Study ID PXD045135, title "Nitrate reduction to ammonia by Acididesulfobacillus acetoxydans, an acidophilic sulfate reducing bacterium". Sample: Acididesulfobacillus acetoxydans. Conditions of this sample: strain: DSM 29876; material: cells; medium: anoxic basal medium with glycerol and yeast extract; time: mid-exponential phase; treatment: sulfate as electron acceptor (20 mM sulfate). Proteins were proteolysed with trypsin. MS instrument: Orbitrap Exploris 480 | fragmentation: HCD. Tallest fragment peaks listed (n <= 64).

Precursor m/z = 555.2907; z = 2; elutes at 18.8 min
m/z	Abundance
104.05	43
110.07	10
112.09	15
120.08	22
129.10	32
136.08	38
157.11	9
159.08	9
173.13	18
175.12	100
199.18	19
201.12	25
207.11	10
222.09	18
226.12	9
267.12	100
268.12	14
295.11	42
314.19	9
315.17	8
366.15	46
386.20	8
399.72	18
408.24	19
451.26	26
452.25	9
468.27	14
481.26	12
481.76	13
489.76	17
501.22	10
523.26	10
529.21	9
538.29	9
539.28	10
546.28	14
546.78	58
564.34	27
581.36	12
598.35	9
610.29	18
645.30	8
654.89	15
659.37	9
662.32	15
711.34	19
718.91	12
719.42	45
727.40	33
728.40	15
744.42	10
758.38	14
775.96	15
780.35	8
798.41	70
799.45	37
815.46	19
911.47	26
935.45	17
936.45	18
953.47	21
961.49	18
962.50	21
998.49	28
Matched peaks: 175.12 [y1 +R]; 468.27 [y3 +HR]; 581.36 [y4 +I]; 744.42 [y5 +Y]; 815.46 [y6 +A]; 408.24 [y6++]; 489.76 [y7++ +Y]; 295.11 [b2 +MY]; 366.15 [b3 +A]; 529.21 [b4 +Y]; 935.45 [b7 +IHR]; 157.11 [y1-H2O]; 314.19 [y2-NH3]; 451.26 [y3-NH3]; 564.34 [y4-NH3]; 727.40 [y5-NH3]; 399.72 [y6-NH3++]; 961.49 [y7-NH3]; 481.26 [y7-NH3++]; 267.12 [a2]; 501.22 [a4]; 546.28 [prec-H2O++]; 546.78 [prec-NH3++]; 104.05 [imm. M]; 110.07 [imm. H]; 112.09 [imm. R-NH3]; 136.08 [imm. Y]; 481.76 [y7-NH3++ isotope]; 936.45 [b7 isotope]; 962.50 [y7-NH3 isotope]
Likeliest peptide: MYAYIHRR (confidence 0.99)
Molecular formula: C50H76N16O11S
Error: +6.1 ppm
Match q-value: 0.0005
Source protein: Large ribosomal subunit protein bL20 (rplT, A0A8S0W1U9)
Protein's organism: Acididesulfobacillus acetoxydans
Observed mass: 1108.567 Da
Cleavage: one end was not made by the enzyme